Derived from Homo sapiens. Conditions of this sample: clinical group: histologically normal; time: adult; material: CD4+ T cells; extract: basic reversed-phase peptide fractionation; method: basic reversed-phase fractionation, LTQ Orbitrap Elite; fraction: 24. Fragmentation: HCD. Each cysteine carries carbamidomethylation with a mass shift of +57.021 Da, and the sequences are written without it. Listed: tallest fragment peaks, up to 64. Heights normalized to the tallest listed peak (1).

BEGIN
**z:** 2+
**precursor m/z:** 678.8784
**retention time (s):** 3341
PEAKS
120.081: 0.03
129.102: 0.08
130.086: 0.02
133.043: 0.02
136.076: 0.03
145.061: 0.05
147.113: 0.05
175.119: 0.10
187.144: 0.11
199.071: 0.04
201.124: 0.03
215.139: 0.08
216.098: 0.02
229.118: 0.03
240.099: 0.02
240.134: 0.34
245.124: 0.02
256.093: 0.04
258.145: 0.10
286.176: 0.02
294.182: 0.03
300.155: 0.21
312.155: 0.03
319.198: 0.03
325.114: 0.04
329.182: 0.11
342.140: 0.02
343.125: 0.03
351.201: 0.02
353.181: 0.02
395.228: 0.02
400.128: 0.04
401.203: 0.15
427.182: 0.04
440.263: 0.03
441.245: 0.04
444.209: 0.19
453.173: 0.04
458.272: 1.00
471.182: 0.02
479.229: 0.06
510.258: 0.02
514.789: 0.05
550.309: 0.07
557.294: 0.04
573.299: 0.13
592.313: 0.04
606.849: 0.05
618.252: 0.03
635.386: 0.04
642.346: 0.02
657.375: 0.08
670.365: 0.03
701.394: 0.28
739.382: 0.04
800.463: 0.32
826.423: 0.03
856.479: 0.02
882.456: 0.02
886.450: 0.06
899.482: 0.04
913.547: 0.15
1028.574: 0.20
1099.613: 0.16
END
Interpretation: (carb)-TLADIVKDPVSR
Estimated confidence: 99%
Mods: carbamylation on the N-terminus | Precursor error: +1.0 ppm | Intensity explained: 72% | Bonds covered: 9 of 11 | Stretches of unproven order: P9-S11
Identified fragments: 458.27 [y4], 240.13 [b2-H2O], 800.46 [y7], 701.39 [y6], 300.16 [int. LAD], 1028.57 [y9], 444.21 [b4], 1099.61 [y10], 913.55 [y8], 573.30 [y5], 329.18 [b3], 175.12 [y1], 258.15 [b2], 550.31 [y10++], 145.06 [b1], 606.85 [y11++], 514.79 [y9++], 899.48 [b8], 441.25 [y4-NH3], 557.29 [b5], 312.16 [int. DPV], 201.12 [int. DI-CO], 229.12 [int. DI], 440.26 [y4-H2O], 670.37 [prec-NH3++], 351.20 [y6++], 882.46 [b8-NH3], 245.12 [y2-NH3]